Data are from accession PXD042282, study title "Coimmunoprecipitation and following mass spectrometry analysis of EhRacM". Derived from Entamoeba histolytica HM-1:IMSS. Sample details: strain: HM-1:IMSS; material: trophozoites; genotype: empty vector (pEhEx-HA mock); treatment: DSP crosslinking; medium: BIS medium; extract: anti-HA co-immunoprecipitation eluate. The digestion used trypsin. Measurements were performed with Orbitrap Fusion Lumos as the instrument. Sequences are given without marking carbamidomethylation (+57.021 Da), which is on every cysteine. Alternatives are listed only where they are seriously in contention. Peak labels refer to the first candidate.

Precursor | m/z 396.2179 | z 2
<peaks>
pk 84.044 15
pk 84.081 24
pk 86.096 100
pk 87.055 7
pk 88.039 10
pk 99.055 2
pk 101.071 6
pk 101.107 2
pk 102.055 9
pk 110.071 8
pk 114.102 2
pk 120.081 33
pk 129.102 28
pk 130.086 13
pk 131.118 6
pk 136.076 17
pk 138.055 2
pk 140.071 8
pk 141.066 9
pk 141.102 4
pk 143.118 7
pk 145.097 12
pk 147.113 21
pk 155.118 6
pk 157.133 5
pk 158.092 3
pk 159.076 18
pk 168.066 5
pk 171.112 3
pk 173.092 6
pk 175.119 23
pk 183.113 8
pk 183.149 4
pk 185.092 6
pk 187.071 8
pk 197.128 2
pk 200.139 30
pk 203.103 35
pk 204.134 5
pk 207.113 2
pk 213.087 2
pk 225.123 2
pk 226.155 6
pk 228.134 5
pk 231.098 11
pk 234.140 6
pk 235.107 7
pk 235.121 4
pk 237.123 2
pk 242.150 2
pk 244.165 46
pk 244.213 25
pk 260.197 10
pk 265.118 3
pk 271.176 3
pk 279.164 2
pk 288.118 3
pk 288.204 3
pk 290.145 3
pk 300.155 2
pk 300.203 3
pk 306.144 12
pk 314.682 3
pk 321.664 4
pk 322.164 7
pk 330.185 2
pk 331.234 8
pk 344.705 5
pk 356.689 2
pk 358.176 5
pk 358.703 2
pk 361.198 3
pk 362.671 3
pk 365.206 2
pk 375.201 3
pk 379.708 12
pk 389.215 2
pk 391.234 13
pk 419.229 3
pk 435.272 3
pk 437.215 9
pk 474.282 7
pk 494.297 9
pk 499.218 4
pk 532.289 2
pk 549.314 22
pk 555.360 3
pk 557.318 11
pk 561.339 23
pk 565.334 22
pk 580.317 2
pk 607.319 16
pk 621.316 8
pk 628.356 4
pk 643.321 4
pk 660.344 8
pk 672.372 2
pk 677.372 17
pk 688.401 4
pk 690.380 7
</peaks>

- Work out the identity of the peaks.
  147.113 = y1+, 244.165 = y2+, 391.234 = y3+, 561.339 = y5+, 690.380 = y6+, 231.098 = b2+, 288.118 = b3+, 129.102 = y1-H2O+, 130.086 = y1-NH3+, 226.155 = y2-H2O+, 672.372 = y6-H2O+, 213.087 = b2-H2O+, 203.103 = a2+, 300.155 = internal-EGI, 84.044 = Imm-E-H2O, 84.081 = Imm-K-NH3, 86.096 = Imm-L/I, 101.107 = Imm-K, 102.055 = Imm-E, 120.081 = Imm-F

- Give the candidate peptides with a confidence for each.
  TEGIFPK (prob. 99%)

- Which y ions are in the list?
  y1, y2, y3, y5 and y6.

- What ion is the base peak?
  m/z 86.096 is due to Imm-L/I, that is, the immonium ion of leucine or isoleucine.